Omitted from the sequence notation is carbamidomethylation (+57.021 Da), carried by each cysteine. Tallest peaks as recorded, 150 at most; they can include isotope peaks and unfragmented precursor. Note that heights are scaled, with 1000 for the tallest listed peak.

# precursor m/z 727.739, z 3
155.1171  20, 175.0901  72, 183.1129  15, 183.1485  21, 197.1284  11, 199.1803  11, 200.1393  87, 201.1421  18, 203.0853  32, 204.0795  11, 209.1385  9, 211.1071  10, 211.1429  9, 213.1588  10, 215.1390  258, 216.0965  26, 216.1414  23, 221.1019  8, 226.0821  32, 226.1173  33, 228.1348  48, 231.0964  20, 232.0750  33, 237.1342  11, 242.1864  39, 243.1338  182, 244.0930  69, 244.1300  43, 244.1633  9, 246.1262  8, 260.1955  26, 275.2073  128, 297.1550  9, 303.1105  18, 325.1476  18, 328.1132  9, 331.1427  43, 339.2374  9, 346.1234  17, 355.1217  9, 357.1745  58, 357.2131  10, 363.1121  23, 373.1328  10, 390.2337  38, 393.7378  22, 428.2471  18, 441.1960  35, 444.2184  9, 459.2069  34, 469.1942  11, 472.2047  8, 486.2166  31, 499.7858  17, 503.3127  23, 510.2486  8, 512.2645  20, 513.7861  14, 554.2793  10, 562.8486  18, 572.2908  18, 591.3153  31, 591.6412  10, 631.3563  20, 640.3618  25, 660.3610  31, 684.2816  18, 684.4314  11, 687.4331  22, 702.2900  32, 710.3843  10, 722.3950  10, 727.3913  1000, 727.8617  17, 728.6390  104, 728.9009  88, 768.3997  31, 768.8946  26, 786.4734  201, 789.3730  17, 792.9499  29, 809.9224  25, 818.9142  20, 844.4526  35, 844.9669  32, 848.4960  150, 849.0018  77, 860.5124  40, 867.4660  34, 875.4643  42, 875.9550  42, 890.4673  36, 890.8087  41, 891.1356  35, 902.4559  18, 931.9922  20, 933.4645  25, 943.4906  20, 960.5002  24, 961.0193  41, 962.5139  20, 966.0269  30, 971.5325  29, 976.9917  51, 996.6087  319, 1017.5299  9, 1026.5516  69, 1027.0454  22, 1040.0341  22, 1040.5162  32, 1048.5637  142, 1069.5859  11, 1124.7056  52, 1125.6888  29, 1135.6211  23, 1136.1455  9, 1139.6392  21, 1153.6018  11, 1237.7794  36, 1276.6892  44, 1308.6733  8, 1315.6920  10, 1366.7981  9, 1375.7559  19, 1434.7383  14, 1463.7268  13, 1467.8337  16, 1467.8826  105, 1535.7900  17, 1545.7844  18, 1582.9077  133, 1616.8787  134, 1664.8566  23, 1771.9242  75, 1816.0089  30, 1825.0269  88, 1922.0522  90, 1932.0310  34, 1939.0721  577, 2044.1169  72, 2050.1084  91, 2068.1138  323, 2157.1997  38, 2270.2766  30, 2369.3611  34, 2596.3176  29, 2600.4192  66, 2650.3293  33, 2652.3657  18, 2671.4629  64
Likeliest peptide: IENELDTEIKPIPSVIDKK
How sure: 99%
Mods: none
Molecular formula: C97H165N23O33
Monoisotopic mass: 2180.1940 Da
Cleavages seen: 13 of 18
Protein match: RNA helicase (NEMVEDRAFT_v1g167719, A7S8H2)
Measured neutral mass: 2180.195 Da
Stretches of unproven order: T7-E8, P11-I12, P13-V15
Ions assigned: y17 at 1939.07, y18 at 2068.11, y9 at 996.61, a2 at 215.14, y7 at 786.47, b2 at 243.13, y15 2+ at 848.50, y14 at 1582.91, y2 at 275.21, y13 at 1467.88, y18-H2O at 2050.11, y17-NH3 at 1922.05, y16 at 1825.03, y15 2+ isotope at 849.00, internal-EN at 244.09, b3 at 357.17, y10 at 1124.71, internal-DK at 244.13, y17-H2O 2+ at 961.02, internal-IK at 242.19, y3 at 390.23, y11 at 1237.78, internal-ELDT at 459.21, internal-EN-H2O at 226.08, b4 at 486.22, internal-EN-CO at 216.10, internal-PSVIDK at 640.36, a2 isotope at 216.14, y4 at 503.31, y7 2+ at 393.74, internal-PI-CO at 183.15, internal-TE at 231.10, y10 2+ at 562.85, internal-DTE at 346.12, b4-NH3 at 469.19, internal-ENE at 373.13, internal-IDK at 357.21, internal-VI at 213.16, internal-IKP at 339.24, internal-DTE-H2O at 328.11, internal-PI at 211.14, internal-ENE-H2O at 355.12, internal-NELD at 472.20

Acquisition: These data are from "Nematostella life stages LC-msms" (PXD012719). In terms of species, the sample is from Nematostella vectensis. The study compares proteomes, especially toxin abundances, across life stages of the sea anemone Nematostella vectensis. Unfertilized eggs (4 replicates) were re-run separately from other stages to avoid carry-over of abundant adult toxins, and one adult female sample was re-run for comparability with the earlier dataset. The peptides result from digestion with trypsin. For these measurements the instrument was Q Exactive. These are deconvoluted peaks, so an ion of higher charge, the precursor included, can appear at its 1+ m/z.